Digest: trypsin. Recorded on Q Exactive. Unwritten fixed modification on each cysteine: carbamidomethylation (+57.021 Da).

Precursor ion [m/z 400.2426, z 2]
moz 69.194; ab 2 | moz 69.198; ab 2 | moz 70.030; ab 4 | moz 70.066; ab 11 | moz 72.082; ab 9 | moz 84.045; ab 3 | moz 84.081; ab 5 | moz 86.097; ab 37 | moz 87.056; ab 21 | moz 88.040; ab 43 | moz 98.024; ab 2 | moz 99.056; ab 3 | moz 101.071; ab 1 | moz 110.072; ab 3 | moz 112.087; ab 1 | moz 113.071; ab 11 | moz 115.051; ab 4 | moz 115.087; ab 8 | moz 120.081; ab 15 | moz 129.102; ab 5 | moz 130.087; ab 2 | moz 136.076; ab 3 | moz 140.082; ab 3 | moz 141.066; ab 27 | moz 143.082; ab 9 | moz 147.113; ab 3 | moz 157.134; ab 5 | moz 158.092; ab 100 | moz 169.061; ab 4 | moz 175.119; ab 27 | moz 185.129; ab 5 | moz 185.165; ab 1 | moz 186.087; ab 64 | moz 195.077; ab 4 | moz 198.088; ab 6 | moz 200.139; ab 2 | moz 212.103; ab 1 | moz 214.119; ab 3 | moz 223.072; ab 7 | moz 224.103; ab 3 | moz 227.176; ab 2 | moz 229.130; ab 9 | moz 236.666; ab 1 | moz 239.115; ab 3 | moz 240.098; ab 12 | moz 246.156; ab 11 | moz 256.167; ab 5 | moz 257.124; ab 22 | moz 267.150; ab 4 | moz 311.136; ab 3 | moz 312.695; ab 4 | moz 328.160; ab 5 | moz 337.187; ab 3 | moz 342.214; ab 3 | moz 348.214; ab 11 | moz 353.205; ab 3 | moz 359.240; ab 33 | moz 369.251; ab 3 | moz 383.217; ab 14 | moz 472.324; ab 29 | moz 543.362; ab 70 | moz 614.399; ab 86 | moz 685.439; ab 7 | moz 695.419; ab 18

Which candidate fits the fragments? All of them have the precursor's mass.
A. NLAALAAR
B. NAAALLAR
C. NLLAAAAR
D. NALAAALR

Candidate B: NAAALLAR.

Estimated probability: 99%
Fragment annotation: 175.119 y1+, 246.156 y2+, 359.240 y3+, 472.324 y4+, 236.666 y4++, 543.362 y5+, 614.399 y6+, 685.439 y7+, 186.087 b2+, 257.124 b3+, 328.160 b4+, 342.214 y3-NH3+, 169.061 b2-NH3+, 239.115 b3-H2O+, 240.098 b3-NH3+, 311.136 b4-NH3+, 87.056 a1+, 158.092 a2+, 229.130 a3+, 115.087 internal AA-CO, 143.082 internal AA, 157.134 internal AL-CO, 185.129 internal AL, 214.119 internal AAA, 227.176 internal LL, 256.167 internal AAL, 369.251 internal AALL, 86.097 imm(L/I), 112.087 imm(R-NH3)